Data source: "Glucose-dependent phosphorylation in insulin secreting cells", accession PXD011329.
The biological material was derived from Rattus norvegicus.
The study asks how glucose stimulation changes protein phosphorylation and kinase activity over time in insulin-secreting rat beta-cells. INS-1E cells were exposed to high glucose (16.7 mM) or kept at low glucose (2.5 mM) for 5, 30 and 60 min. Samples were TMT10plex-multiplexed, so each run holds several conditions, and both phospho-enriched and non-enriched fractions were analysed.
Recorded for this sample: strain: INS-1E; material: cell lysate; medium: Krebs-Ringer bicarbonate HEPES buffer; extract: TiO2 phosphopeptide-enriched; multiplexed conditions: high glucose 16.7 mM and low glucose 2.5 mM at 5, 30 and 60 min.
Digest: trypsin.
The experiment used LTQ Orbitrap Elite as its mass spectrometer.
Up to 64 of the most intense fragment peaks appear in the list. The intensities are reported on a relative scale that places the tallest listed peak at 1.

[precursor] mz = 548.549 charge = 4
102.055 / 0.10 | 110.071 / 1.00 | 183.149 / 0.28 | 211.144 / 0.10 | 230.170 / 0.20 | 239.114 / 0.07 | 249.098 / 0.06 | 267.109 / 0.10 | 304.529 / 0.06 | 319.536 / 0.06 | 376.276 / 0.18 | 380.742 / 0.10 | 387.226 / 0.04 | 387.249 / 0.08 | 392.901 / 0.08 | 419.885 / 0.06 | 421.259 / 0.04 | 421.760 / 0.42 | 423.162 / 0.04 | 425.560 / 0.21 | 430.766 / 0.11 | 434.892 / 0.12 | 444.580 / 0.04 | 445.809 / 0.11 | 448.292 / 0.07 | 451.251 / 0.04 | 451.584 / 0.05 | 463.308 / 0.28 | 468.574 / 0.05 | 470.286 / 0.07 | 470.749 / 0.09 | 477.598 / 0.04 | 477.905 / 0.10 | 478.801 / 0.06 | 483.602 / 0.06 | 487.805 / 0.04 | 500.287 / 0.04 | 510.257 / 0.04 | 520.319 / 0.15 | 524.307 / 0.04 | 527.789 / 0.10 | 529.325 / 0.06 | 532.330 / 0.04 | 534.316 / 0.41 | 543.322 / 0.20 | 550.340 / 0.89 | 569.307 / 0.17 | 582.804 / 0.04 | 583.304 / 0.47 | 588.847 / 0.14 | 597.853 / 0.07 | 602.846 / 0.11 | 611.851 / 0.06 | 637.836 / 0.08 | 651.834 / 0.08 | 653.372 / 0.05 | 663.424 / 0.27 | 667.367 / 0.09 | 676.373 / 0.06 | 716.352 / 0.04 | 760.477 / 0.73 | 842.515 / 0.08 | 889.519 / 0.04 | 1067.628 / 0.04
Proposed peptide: (+229.16)-K(+229.16)GES(+79.97)PQHEPLSSK(+229.16)
P(correct): 99%
Other possibilities: none found
PTMs: a TMT 6/10/11-plex tag on the N-terminus, a TMT 6/10/11-plex tag on K1, phosphorylation on S4 and a TMT 6/10/11-plex tag on K13
Elemental formula: C84[13C]12H159N21[15N]3O31P
Bond coverage: 9 of 12
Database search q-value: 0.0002
Species: Rattus norvegicus
Residues whose order the peaks leave open: K1-E3, P5-Q6
Fragment annotation: 102.055 [E immonium] | 110.071 [H immonium] | 183.149 [internal PL-CO] | 211.144 [internal PL] | 230.170 [whole tag] | 239.114 [internal HE-CO] | 249.098 [internal HE-H2O] | 267.109 [internal HE] | 376.276 [y1] | 380.742 [y5++] | 387.249 [b3++] | 421.760 [b4-H3PO4++] | 434.892 [b7+++] | 463.308 [y2] | 470.286 [b5-H3PO4++] | 470.749 [b4++] | 477.905 [b8+++] | 510.257 [b9+++] | 532.330 [y3-H2O] | 534.316 [b6-H3PO4++] | 550.340 [y3] | 569.307 [y8-NH3++] | 583.304 [b6++] | 602.846 [b7-H3PO4++] | 651.834 [b7++] | 663.424 [y4] | 667.367 [b8-H3PO4++] | 716.352 [b8++] | 760.477 [y5] | 842.515 [b4-H3PO4] | 889.519 [y6] | 1067.628 [b6-H3PO4]